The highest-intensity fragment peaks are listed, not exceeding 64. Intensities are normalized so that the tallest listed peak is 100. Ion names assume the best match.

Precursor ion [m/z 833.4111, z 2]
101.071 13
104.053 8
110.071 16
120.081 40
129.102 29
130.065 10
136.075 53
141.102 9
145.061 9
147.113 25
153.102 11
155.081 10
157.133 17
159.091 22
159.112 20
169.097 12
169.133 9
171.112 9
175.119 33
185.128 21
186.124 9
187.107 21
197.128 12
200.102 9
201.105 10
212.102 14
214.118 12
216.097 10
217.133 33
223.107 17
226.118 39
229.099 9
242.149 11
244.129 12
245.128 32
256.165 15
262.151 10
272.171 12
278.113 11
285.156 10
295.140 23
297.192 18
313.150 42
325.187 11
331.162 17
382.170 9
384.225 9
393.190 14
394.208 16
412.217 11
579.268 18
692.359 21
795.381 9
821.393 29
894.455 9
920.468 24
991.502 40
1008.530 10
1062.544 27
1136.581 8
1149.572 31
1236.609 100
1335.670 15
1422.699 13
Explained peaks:
1236.609  y(11)
313.150  b(4)-H2O
991.502  y(8)
226.118  b(3)-H2O
175.119  y(1)
245.128  y(2)-NH3
1149.572  y(10)
821.393  y(6)
1062.544  y(9)
920.468  y(7)
159.091  imm. W
187.107  int SV
692.359  y(5)
159.112  int SV-CO
579.268  y(4)
331.162  b(4)
1335.670  y(12)
393.190  y(3)
1422.699  y(13)
244.129  b(3)
169.097  int SV-H2O
412.217  b(5)-H2O
242.149  int AAV
262.151  y(2)
171.112  int AV
145.061  b(2)
104.053  imm. M
Sequences that fit:
* GSVSVSSAAVELWMSR	90%
Chemical formula: C71H116N20O24S
Error: -6.9 ppm
Share of listed intensity explained: 53%
Cleavages seen: 14 of 15
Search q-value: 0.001
Protein match: Glutamyl-tRNA reductase N-terminal domain-containing protein (PCOR1329_LOCUS37252, A0ABN9TAJ1)
Protein positions: 213-228

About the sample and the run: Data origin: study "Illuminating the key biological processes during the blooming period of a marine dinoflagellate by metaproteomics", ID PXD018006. The sample was sourced from Prorocentrum donghaiense. The sample: material: cells (field phytoplankton); setting: coastal sea, dinoflagellate bloom area; extract: tryptic peptides, high-pH reversed-phase fraction. Digestion: trypsin. Acquisition details: instrument Q Exactive HF, fragmentation HCD.